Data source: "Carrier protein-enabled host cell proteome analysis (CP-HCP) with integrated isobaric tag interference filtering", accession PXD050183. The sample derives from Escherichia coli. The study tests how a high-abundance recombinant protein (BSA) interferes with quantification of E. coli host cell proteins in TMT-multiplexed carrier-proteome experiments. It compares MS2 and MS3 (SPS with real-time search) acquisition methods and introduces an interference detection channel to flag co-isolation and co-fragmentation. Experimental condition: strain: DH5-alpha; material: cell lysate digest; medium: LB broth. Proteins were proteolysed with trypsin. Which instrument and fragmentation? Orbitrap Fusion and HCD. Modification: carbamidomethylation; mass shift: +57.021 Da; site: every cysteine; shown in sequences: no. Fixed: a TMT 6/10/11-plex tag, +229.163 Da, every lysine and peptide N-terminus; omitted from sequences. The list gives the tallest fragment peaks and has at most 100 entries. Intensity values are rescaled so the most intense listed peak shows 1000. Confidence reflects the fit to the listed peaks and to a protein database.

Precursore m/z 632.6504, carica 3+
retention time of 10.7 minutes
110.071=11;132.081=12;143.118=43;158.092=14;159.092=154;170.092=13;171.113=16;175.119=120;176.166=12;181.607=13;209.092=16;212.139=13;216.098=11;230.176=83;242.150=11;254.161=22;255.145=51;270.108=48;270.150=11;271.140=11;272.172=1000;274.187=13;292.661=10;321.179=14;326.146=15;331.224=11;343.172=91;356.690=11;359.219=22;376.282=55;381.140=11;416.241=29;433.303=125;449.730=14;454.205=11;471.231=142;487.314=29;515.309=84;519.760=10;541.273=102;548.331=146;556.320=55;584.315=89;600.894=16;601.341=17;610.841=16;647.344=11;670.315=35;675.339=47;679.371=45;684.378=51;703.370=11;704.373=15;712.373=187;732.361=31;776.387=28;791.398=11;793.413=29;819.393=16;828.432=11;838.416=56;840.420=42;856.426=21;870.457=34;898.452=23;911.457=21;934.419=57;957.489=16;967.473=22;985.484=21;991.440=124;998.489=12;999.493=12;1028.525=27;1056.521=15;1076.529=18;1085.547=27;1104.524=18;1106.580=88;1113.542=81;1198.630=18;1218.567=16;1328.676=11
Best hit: EGVCGSDGLNMNGK [0.99]
Modifications: only the fixed ones
Elemental formula: C71[13C]8H132N20[15N]2O27S2
Calculated monoisotopic mass: 1894.9283 Da
Explained intensity: 17%
Bonds covered: 12 of 13
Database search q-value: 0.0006
Protein match: Succinate dehydrogenase iron-sulfur subunit (sdhB, P07014)
Residues whose order the peaks leave open: M11-N12
Assignments: y2 = 433.303 | b8 = 991.440 | b3 = 515.309 | b7 = 934.419 | y1 = 376.282 | b4 = 675.339 | b5 = 732.361 | a3 = 487.314 | b2 = 416.241 | b1 = 359.219 | a9 = 1076.529 | b9 = 1104.524 | b6 = 819.393 | b10 = 1218.567 | a4 = 647.344 | a1 = 331.224 | a6 = 791.398